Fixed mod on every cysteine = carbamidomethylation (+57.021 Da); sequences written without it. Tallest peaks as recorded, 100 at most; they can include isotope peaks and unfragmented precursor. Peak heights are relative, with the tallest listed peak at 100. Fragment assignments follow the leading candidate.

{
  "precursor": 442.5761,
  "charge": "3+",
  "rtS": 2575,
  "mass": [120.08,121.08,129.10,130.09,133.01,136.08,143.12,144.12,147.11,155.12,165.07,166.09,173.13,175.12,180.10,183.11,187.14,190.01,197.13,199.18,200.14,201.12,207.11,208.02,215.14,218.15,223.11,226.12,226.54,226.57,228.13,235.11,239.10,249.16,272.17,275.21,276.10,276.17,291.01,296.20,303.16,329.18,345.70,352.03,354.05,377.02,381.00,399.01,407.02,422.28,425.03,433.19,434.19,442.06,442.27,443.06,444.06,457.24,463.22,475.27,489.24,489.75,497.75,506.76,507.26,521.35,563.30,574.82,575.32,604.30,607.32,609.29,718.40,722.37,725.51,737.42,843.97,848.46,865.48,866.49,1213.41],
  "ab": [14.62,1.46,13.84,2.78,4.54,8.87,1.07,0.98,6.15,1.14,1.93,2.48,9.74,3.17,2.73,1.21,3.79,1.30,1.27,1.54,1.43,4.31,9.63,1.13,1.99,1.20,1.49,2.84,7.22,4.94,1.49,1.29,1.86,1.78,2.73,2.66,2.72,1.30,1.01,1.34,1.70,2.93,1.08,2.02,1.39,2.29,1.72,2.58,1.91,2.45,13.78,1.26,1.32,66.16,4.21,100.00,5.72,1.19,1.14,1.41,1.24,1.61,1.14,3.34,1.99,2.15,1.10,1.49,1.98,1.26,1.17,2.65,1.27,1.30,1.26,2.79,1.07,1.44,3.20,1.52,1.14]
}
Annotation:
| m/z | ion |
|---|---|
| 147.11 | y1 +K |
| 275.21 | y2 +K |
| 422.28 | y3 +F |
| 521.35 | y4 +V |
| 737.42 | y6 +SE |
| 865.48 | y7 +Q |
| 506.76 | y8++ +M[+15.9949] |
| 563.30 | y9++ +L |
| 201.12 | b2 +LS |
| 129.10 | y1-H2O |
| 130.09 | y1-NH3 |
| 848.46 | y7-NH3 |
| 497.75 | y8-H2O++ |
| 183.11 | b2-H2O |
| 296.20 | b3-H2O |
| 173.13 | a2 |
| 120.08 | imm F |
| 121.08 | imm F isotope |
| 507.26 | y8++ isotope |
| 866.49 | y7 isotope |
Top hit: LSLM[+15.9949]QSEVFKK, probability 99%
Chemical formula: C59H100N14O18S
Calculated monoisotopic mass: 1324.7061 Da
Share of listed intensity explained: 20%
Backbone bonds with an ion: 8 of 10
Source protein: ABC transporter substrate-binding protein (CBS1_05560, A0ABX5QRY7)

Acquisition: Sample origin: Fervidobacterium changbaicum. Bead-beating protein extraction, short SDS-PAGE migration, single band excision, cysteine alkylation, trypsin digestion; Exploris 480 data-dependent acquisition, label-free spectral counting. Sample conditions: strain: CBS-1; genome: CP026721. Digestion of the proteins employed trypsin. Note that the instrument was Orbitrap Exploris 480.